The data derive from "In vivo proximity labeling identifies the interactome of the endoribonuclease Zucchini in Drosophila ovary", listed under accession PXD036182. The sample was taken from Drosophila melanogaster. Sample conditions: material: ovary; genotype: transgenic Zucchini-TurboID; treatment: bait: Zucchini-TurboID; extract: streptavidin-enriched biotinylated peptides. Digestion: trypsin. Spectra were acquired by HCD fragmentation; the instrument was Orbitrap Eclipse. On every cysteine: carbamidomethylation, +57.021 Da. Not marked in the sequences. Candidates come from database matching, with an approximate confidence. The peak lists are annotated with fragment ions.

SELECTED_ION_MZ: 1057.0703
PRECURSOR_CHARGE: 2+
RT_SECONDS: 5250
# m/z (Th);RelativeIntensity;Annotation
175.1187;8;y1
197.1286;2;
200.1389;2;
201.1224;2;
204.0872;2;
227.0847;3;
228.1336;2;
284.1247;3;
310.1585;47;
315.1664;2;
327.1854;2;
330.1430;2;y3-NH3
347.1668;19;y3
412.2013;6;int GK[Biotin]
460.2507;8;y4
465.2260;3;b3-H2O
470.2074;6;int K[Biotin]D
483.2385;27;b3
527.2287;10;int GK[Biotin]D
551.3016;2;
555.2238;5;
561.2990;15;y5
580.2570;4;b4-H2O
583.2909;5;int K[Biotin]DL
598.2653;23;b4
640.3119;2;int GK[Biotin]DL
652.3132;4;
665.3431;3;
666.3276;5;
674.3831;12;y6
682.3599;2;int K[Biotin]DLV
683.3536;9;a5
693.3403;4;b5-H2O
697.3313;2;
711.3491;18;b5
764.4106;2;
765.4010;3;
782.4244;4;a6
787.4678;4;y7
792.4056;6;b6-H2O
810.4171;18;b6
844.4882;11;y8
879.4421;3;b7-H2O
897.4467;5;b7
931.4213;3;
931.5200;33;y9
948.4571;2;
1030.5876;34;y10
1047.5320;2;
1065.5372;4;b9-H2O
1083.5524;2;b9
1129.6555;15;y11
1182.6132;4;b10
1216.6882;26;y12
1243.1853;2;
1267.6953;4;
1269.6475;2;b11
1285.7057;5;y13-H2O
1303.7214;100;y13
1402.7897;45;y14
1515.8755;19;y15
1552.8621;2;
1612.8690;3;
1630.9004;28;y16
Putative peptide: AGK[Biotin]DLVSSVVSGLLTIGDR (confidence 90%)
Mods: biotinylation on K3
Precursor error: +0.5 ppm
Cleavages seen: 15 of 18
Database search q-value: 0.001
Neutral mass: 2112.126 Da
Residues the ladder does not order: A1-K3, G17-D18